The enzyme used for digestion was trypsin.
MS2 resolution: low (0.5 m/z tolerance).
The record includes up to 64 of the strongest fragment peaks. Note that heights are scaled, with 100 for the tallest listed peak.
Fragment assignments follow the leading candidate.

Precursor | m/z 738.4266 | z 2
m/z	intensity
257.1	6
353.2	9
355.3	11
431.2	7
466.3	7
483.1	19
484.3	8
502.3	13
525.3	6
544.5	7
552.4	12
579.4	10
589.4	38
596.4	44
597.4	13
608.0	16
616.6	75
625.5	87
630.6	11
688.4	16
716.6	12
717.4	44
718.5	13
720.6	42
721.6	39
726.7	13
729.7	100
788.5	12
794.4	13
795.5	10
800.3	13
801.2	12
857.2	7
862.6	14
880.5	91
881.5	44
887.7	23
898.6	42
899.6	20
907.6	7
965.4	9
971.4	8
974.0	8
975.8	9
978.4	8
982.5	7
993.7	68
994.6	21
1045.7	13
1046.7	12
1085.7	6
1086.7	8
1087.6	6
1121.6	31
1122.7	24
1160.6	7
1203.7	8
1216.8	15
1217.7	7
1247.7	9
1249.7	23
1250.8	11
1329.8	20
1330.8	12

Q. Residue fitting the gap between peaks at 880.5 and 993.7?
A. Observed 113.2, residue mass 113.1, matched to leucine or isoleucine (L/I).

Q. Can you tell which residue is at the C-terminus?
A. K = lysine.

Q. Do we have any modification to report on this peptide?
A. No reportable modification.

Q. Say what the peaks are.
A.
mz,ion
502.3,y4
589.4,y5 +S
717.4,y6 +Q
880.5,y7 +Y
993.7,y8 +L
1121.6,y9 +Q
1249.7,y10 +Q
625.5,y10^2
355.3,b3 +IIQ
596.4,b5 +QL
1216.8,b10
1329.8,b11 +I
862.6,y7-H2O
466.3,b4-NH3
579.4,b5-NH3
1085.7,b9-H2O
729.7,p-H2O^2
597.4,b5 13C
718.5,y6 13C
881.5,y7 13C
994.6,y8 13C
1122.7,y9 13C
1217.7,b10 13C
1250.8,y10 13C
1330.8,b11 13C

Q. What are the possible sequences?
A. IIQQLYQSELIK, probability 99%

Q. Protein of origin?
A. DNA ligase (ligA, A6QID2), residues 450 to 461.

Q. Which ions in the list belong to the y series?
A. y4, y5, y6, y7, y8, y9 and y10.

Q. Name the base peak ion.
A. The peak at m/z 729.7 is p-H2O^2: the whole peptide after loss of water.